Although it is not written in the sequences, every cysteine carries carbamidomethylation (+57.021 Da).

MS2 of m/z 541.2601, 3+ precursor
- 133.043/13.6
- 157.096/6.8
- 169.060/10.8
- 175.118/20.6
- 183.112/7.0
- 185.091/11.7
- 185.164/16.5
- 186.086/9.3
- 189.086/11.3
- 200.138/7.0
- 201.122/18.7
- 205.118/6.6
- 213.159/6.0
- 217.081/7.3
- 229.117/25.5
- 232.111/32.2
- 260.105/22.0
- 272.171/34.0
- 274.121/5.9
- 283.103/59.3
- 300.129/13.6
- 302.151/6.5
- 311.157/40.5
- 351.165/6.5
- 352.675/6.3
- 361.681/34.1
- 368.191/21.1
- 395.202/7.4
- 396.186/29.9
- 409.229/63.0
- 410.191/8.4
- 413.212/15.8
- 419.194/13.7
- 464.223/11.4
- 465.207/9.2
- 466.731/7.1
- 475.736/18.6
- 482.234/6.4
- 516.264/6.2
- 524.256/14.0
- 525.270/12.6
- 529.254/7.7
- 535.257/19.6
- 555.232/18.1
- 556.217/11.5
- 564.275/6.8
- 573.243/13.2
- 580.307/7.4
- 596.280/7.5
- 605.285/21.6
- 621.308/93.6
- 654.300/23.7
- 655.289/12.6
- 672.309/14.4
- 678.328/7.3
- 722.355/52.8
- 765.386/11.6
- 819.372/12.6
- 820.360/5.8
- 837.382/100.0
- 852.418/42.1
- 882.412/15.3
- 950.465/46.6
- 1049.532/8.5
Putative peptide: QGNLCVIDTPDHPR (confident, 99%)
Precursor error: -5.8 ppm; Share of listed intensity explained: 86%; Source protein: Uncharacterized protein (NVIE_005870, A0A060HDJ7); Precursor neutral mass: 1620.758 Da; Stretches of unproven order: Q1-G2
Assignments:
ion	m/z
y1	175.118
y2	272.171
y3	409.229
y3(2+)	205.118
y4	524.256
y5	621.308
y5(2+)	311.157
y6	722.355
y6(2+)	361.681
y7	837.382
y7(2+)	419.194
y8	950.465
y8(2+)	475.736
y9	1049.532
y9(2+)	525.270
y10(2+)	605.285
b2	186.086
b3	300.129
b4	413.212
b5	573.243
b6	672.309
y5-18(2+)	302.151
y6-18(2+)	352.675
y7-18	819.372
y7-17	820.360
y7-18(2+)	410.191
y8-18(2+)	466.731
y9-18(2+)	516.264
y10-18(2+)	596.280
b2-17	169.060
b3-17	283.103
b4-18	395.202
b4-17	396.186
b5-18	555.232
b5-17	556.217
b6-18	654.300
b6-17	655.289
b8-18	882.412
p-18(3+)	535.257
internal-VI-28	185.164
internal-DT-28	189.086
internal-ID-28	201.122
internal-VI	213.159
internal-DT	217.081
internal-ID	229.117
internal-CV-28	232.111
internal-CV	260.105
internal-LC	274.121
C(cam) immonium	133.043

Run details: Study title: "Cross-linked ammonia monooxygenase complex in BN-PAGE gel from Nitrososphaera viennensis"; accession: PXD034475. Sample species: Nitrososphaera viennensis EN76. Sample conditions: strain: EN76; material: membrane protein complex (ammonia monooxygenase band); treatment: DSSO cross-linking; medium: freshwater medium with ammonium chloride and pyruvate, continuous culture; extract: DDM membrane extract, BN-PAGE band 7. Proteins were cut into peptides with trypsin. Instrument: Q Exactive HF (fragmentation by HCD).